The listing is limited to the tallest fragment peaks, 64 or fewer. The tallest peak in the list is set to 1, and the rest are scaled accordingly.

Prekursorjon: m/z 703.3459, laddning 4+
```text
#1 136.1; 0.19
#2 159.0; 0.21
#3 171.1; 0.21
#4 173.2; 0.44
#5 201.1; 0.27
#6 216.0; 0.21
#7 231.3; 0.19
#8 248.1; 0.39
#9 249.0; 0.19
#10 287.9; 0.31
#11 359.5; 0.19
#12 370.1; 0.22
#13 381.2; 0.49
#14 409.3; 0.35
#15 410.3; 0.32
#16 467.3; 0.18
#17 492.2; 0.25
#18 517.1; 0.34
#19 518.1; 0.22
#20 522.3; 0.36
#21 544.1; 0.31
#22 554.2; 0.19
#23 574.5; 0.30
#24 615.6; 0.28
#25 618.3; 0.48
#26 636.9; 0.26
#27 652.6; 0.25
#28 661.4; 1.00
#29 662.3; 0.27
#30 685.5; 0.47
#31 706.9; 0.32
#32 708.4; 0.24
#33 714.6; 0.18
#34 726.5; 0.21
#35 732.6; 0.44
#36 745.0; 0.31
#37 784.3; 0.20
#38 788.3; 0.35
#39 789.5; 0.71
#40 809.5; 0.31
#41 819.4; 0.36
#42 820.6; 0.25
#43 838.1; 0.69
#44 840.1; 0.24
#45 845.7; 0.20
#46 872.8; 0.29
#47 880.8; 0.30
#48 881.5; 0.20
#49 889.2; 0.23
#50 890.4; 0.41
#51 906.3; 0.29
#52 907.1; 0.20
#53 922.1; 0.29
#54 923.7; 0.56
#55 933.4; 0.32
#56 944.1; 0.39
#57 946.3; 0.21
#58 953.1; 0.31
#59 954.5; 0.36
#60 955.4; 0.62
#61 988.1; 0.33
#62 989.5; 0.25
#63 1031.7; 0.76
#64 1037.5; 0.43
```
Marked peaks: y2 at 248.1, y5 at 574.5, y5^2 at 287.9, y6 at 661.4, y7 at 732.6, y8 at 819.4, y12^2 at 618.3, y17^2 at 890.4, b4 at 517.1, b8 at 933.4, b8^2 at 467.3, b13^2 at 706.9, b14^2 at 788.3, b15^2 at 838.1, b17^2 at 953.1, b3-18 at 370.1, Y immonium at 136.1, y6 13C at 662.3
Best candidate: YSHEPAFTVATAHYVTESSASQVVTK
Chance of being right: 99%
Modifications: none
Chemical formula: C125H188N32O42
Monoisotopic mass: 2809.3559 Da
Share of listed intensity explained: 33%
Bonds covered: 12 of 25
Taxon: Mus musculus
Observed mass: 2809.354 Da
Order not fixed by the main ion series: Y1-E4, P5-T8, A10-H13, T16-E17, Q22-V24, T25-K26

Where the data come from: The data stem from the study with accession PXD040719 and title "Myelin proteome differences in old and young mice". Sample organism: Mus musculus. For digestion, trypsin was used. Spectra were recorded on Orbitrap Fusion Lumos using HCD fragmentation. MS2 resolution: low (0.5 m/z tolerance).